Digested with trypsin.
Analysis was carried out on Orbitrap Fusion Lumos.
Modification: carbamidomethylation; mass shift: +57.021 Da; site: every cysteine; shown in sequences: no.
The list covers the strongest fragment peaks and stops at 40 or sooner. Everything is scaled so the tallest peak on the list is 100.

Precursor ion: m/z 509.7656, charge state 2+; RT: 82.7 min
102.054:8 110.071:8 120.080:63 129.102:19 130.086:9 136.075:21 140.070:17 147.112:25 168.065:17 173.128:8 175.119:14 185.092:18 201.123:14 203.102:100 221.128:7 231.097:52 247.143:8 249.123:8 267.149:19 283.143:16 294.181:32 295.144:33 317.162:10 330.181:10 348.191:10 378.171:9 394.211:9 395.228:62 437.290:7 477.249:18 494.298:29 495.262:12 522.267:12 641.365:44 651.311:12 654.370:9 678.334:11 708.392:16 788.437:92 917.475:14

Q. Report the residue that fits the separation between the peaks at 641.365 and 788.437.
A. Subtraction gives 147.072, which matches the residue mass of phenylalanine (F) (147.068).

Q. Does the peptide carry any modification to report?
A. None to report.

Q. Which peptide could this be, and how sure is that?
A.
- TEFFVTFK: confident

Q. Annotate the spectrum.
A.
| m/z | ion |
|---|---|
| 102.054 | immonium E |
| 120.080 | immonium F |
| 129.102 | y1-H2O |
| 130.086 | y1-NH3 |
| 147.112 | y1 |
| 173.128 | int. VT-CO |
| 201.123 | int. VT |
| 203.102 | a2 |
| 221.128 | int. TF-CO |
| 231.097 | b2 |
| 247.143 | int. FV |
| 249.123 | int. TF |
| 267.149 | int. FF-CO |
| 294.181 | y2 |
| 295.144 | int. FF |
| 330.181 | int. FVT-H2O |
| 348.191 | int. FVT |
| 394.211 | int. FFV |
| 395.228 | y3 |
| 494.298 | y4 |
| 495.262 | int. FFVT |
| 641.365 | y5 |
| 788.437 | y6 |
| 917.475 | y7 |